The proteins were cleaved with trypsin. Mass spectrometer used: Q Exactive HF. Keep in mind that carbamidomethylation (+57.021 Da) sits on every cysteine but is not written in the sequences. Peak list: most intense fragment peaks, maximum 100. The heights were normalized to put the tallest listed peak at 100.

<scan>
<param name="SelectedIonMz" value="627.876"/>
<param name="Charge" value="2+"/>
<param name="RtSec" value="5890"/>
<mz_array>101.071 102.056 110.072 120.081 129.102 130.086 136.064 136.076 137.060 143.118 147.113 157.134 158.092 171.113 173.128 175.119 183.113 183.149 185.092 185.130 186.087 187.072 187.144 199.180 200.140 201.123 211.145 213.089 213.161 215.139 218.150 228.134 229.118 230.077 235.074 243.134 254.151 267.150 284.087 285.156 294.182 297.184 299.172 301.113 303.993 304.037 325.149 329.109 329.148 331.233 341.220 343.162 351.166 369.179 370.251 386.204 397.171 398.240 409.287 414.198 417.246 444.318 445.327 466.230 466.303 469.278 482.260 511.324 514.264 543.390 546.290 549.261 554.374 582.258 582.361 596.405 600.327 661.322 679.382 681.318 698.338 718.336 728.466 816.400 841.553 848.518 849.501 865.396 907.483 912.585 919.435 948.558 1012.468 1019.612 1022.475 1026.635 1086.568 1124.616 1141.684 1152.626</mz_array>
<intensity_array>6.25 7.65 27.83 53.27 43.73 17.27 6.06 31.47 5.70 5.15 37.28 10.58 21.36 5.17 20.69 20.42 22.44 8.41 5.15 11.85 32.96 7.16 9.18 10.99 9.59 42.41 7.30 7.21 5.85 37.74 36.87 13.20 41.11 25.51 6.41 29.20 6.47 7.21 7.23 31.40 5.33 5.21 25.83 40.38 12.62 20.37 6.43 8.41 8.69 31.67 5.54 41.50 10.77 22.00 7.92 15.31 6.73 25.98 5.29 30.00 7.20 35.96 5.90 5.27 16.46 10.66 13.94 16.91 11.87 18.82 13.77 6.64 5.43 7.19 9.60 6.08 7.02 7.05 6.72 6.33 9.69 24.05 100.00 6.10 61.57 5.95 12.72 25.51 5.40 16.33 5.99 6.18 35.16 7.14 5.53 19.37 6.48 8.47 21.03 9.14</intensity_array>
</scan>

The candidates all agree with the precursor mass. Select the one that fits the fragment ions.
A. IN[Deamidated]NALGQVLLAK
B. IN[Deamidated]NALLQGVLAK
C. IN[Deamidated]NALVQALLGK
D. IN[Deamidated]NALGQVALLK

A (IN[Deamidated]NALGQVLLAK). For the b and y ions, the match counts are 12 for A, 10 for B, 8 for C and 10 for D.

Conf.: high
Peak annotations: 147.113 is y1 | 218.150 is y2 | 331.233 is y3 | 444.318 is y4 | 543.390 is y5 | 728.466 is y7 | 841.553 is y8 | 912.585 is y9 | 1026.635 is y10 | 229.118 is b2 | 343.162 is b3 | 414.198 is b4 | 129.102 is y1-H2O | 130.086 is y1-NH3 | 200.140 is y2-H2O | 325.149 is b3-H2O | 397.171 is b4-NH3 | 907.483 is b9-NH3 | 201.123 is a2 | 386.204 is a4 | 285.156 is int GQV | 299.172 is int NAL | 301.113 is int N[Deamidated]NA | 341.220 is int QVL | 398.240 is int LGQV | 101.071 is Q immonium